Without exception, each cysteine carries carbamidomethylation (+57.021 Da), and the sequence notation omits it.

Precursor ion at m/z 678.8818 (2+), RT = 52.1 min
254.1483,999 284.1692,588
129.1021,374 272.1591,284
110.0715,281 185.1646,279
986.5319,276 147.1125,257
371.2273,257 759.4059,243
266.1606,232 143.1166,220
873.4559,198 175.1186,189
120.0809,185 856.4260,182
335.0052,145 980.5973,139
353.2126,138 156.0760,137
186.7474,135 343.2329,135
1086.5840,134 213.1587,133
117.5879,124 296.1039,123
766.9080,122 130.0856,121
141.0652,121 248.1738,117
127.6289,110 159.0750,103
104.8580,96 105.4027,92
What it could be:
- GTLVLNSFGAIHK	99%
Precursor mass error: -5.2 ppm; Explained intensity: 74%; Protein match: TIGR00266 family protein (NITMOv2_4561, A0A0K2GJ25); Taxon: Nitrospira moscoviensis; Neutral mass: 1355.749 Da; Order taken from the database: G1-T2, S7-I11
Fragment assignments: {"254.1483": "b3-H2O", "284.1692": "y2", "129.1021": "y1-H2O", "272.1591": "b3", "110.0715": "imm H", "185.1646": "internal-LV-CO", "986.5319": "y9", "147.1125": "y1", "371.2273": "b4", "759.4059": "y7", "266.1606": "y2-H2O", "873.4559": "y8", "120.0809": "imm F", "856.4260": "y8-NH3", "353.2126": "b4-H2O", "343.2329": "a4", "213.1587": "internal-LV", "130.0856": "y1-NH3", "141.0652": "b2-H2O", "159.0750": "b2"}

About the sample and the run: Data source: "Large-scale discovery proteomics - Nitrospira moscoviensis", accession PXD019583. Taxon: Nitrospira moscoviensis. Recorded for this sample: run type: fraction series; strain: M-1; genome: NZ_CP011801.1; material: cells; medium: NOB mineral salts medium with nitrite; setting: membrane bioreactor, steady state; extract: soluble protein fraction, high pH reversed-phase fractionated; fraction: high pH fraction 8. Protease: trypsin. Recorded on Q Exactive.